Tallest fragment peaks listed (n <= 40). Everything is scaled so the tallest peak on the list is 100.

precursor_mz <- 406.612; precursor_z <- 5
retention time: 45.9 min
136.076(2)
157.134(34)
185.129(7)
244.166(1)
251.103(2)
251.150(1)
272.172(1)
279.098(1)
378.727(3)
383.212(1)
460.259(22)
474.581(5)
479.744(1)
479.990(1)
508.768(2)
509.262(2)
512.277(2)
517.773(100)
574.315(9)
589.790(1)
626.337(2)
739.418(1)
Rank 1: LHEN(deam)IARPSRADFYNPK
Certainty: very low, 15%
Alternatives: LHENIARPSRADFYN(deam)PK (very low, 10%); LHENIARPSRADFYNPK as its M+1 isotope (very low, 5%)
Precursor neutral mass: 2028.024 Da
Annotated peaks (first sequence): 474.58 -> y12+++; 512.28 -> y13+++; 136.08 -> Imm-Y; 244.17 -> y2+; 251.15 -> b2+

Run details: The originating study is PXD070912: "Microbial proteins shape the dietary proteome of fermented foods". Sample conditions: material: tempeh; extract: SDS lysate, S-Trap tryptic peptides. Peptides were generated by digestion with trypsin. Instrument and fragmentation method: Orbitrap Exploris 480, HCD.